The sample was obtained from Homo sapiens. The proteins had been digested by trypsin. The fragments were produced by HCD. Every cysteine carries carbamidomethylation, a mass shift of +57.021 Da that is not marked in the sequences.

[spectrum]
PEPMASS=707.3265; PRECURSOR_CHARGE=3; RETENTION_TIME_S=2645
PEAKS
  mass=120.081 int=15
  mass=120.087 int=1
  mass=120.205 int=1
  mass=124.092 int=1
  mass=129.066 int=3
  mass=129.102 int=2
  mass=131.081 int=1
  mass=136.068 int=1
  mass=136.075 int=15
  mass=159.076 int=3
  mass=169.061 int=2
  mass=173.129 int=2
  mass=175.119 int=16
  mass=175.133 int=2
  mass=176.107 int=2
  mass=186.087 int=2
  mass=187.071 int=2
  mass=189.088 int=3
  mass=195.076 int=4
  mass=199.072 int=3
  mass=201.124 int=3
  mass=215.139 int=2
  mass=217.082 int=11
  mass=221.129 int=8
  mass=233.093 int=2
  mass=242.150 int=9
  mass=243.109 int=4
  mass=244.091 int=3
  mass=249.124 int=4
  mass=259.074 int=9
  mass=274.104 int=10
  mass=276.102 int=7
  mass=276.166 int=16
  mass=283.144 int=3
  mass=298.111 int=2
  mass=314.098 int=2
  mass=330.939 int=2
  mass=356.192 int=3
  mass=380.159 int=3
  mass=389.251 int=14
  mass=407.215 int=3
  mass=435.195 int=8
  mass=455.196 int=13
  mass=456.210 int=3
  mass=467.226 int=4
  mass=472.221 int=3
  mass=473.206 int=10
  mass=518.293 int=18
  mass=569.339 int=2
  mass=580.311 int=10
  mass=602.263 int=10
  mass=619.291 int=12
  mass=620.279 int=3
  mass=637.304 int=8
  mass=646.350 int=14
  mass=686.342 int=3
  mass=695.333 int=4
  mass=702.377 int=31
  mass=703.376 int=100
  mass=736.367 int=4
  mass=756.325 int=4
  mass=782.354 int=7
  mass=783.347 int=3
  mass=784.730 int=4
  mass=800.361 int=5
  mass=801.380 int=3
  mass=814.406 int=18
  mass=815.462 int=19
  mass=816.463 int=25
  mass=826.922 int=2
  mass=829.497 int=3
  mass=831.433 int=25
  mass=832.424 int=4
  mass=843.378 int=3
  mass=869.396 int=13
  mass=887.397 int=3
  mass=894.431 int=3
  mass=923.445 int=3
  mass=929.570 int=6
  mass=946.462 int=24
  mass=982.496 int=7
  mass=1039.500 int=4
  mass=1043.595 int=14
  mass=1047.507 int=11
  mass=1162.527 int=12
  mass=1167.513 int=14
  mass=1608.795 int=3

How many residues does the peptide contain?
It has 18 residues.

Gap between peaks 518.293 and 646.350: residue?
Between the peaks lies a gap of 128.057, matching glutamine (Q), for which the residue mass is 128.059.

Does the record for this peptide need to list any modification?
Yes, modified as follows: oxidation on M2.

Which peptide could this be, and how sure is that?
QM(ox)LTFYSADTDQGQELTR, 99%

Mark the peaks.
703.376 y6, 831.433 y7, 946.462 y8, 814.406 y7-NH3, 518.293 y4, 175.119 y1, 276.166 y2, 120.081 Imm-F, 136.075 Imm-Y, 646.350 y5, 389.251 y3, 869.396 b7-H2O, 619.291 b5-H2O, 1162.527 y10, 1047.507 y9, 217.082 internal DT, 274.104 internal SAD, 473.206 b4-NH3, 259.074 b2-NH3, 221.129 internal TF-CO, 637.304 b5, 276.102 b2, 782.354 b6-H2O, 800.361 b6, 736.367 b6-CH4SO, 249.124 internal TF, 472.221 b4-H2O, 620.279 b5-NH3, 159.076 internal SA, 244.091 internal DQ, 887.397 b7, 189.088 internal DT-CO, 686.342 y6-NH3, 199.072 internal DT-H2O, 783.347 b6-NH3, 894.431 b8-CH4SO, 407.215 y7-H2O++, 215.139 internal LT, 187.071 internal AD, 186.087 internal QG, 131.081 internal SA-CO

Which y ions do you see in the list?
y1, y2, y3, y4, y5, y6, y7, y8, y9 and y10.

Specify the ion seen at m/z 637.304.
At m/z 637.304 the ion is b5, which denotes the first 5 residues (QMLTF), charge 1+.

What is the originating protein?
Uroplakin-1a (UPK1A, O00322), residues 131 to 148.